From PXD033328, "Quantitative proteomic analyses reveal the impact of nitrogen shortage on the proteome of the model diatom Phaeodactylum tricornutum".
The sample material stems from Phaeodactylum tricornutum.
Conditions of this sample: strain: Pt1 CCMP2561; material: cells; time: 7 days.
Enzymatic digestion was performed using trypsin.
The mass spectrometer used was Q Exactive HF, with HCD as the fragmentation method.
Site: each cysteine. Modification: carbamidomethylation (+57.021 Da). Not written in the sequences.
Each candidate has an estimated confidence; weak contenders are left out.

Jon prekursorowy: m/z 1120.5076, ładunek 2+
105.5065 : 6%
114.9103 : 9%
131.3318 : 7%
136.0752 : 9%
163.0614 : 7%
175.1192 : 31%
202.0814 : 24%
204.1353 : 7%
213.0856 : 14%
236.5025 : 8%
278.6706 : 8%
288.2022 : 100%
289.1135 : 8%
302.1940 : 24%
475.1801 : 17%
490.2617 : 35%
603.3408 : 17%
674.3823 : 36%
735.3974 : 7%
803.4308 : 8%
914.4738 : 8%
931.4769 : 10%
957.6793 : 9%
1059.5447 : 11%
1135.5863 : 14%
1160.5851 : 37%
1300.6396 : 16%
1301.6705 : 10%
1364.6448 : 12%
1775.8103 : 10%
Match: ISNSPDFDGM[+15.9949]TQQEALSDLR
Confidence: very high
Competing matches: nothing close
Modified residues: oxidation on M10
Theoretical neutral mass: 2239.0063 Da
Mass error: -2.5 ppm
Matched intensity: 74%
Cleavages seen: 10 of 19
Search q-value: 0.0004
Protein match: 6-phosphofructo-2-kinase domain-containing protein (PHATRDRAFT_8706, B7FQZ7)
Location: 151-170
Taxon: Phaeodactylum tricornutum
Residues the ladder does not order: I1-D8, G9-M10, S17-D18
Ions assigned:
175.1192: y1
288.2022: y2
490.2617: y4
603.3408: y5
674.3823: y6
803.4308: y7
931.4769: y8
1059.5447: y9
1160.5851: y10
1364.6448: y12
914.4738: y8-NH3
1300.6396: y12-CH4SO
202.0814: SN internal
213.0856: PD internal
289.1135: SNS internal
475.1801: PDFD internal